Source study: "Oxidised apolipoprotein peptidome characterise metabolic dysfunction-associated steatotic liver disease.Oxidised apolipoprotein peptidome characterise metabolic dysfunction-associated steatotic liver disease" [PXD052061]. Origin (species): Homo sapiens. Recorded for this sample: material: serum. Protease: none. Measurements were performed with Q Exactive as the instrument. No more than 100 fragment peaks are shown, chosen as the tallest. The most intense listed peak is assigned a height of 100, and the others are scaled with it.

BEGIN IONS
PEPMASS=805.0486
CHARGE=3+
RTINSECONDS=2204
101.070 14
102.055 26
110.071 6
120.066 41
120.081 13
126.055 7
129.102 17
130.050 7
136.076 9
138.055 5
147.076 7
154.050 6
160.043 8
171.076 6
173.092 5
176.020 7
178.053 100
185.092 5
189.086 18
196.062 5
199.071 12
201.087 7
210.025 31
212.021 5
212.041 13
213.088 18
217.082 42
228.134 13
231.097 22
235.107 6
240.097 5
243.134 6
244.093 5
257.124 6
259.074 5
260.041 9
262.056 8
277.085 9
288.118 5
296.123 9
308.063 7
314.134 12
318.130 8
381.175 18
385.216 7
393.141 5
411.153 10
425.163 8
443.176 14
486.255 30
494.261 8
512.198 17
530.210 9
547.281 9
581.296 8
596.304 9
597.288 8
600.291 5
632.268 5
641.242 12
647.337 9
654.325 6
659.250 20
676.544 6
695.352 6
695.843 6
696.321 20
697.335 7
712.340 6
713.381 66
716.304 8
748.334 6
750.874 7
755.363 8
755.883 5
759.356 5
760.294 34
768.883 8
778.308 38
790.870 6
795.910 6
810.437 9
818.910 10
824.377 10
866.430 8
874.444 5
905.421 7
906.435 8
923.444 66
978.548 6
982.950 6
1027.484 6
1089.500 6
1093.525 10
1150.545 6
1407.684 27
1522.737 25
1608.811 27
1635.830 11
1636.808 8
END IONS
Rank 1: VQKEDIPPADLSDQVPDTESET, 0.90
Modified residues: none | Elemental formula: C101H161N25O43 | Mass error: +2.5 ppm | Matched intensity: 34% | Backbone bonds with an ion: 9 of 21 | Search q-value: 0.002 | Source protein: Complement C3 (C3, P01024) | Position in protein: 957-978 | Taxon: Homo sapiens | Measured neutral mass: 2412.124 Da | Residues the ladder does not order: V1-Q2, K3-D5, P8-D10, L11-S12, D13-Q14, P16-E21
Marked peaks:
- y1, 120.07
- y7, 778.31
- b2, 228.13
- b5, 600.29
- b6, 713.38
- b7, 810.44
- b10++, 547.28
- b12++, 647.34
- b14++, 768.88
- b15, 1635.83
- y1-H2O, 102.06
- y2-H2O, 231.10
- y3-H2O, 318.13
- y7-H2O, 760.29
- b13-H2O++, 695.84
- int PDT-H2O, 296.12
- int PDT, 314.13
- int PPAD, 381.18
- int PDTE, 443.18
- int KEDI, 486.26
- int PPADL, 494.26
- int PDTES, 530.21
- int PPADLS, 581.30
- int PDTESE, 659.25
- imm(Q), 101.07